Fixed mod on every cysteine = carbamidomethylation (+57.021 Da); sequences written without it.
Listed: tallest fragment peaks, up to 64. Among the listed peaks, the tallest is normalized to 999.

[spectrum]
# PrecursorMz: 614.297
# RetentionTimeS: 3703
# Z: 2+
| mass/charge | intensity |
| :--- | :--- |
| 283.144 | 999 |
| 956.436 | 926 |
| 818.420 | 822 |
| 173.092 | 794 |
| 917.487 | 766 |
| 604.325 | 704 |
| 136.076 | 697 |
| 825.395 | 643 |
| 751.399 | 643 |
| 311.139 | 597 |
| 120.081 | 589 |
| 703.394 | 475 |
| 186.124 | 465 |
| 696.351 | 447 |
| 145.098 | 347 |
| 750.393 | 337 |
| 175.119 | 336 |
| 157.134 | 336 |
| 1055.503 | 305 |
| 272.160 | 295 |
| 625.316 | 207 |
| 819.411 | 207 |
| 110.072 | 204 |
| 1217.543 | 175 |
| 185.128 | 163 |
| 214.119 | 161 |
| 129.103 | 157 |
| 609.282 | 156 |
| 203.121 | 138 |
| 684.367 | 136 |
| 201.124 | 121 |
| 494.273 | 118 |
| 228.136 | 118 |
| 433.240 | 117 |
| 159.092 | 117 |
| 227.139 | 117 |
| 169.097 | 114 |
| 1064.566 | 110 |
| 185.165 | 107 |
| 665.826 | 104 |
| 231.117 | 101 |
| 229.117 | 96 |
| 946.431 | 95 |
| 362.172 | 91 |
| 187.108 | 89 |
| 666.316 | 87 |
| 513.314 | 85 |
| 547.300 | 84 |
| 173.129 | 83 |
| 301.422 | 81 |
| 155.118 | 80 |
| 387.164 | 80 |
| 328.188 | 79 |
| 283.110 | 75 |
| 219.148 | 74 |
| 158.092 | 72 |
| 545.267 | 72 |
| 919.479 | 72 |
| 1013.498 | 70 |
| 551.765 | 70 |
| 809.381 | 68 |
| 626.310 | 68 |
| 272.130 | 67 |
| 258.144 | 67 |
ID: TAVMEAMTAFR
Match confidence: confident
Mods: none
Chemical formula: C52H86N14O16S2
Theoretical neutral mass: 1226.5788 Da
Intensity explained: 31%
Backbone bonds with an ion: 7 of 10
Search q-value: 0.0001
Protein match: Delta-aminolevulinic acid dehydratase (alad, Q568L9)
Protein positions: 300-310
Order taken from the database: T1-A2, T8-F10
Peaks accounted for: 175.119 is y1; 494.273 is y4; 625.316 is y5; 696.351 is y6; 825.395 is y7; 956.436 is y8; 1055.503 is y9; 173.092 is b2; 272.160 is b3; 158.092 is y1-NH3; 145.098 is a2; 120.081 is Imm-F
Apparently also in the isolation window: YFVDVGAMAVR, 2+, precursor 614.31. Ions: 311.139 is b2; 547.300 is y5; 604.325 is y6; 703.394 is y7; 818.420 is y8; 917.487 is y9

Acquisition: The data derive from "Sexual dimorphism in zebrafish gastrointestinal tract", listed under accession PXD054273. The sample was prepared from Danio rerio. Experimental condition: material: gastrointestinal tract. Proteins were digested with trypsin. Measured on Q Exactive HF (HCD).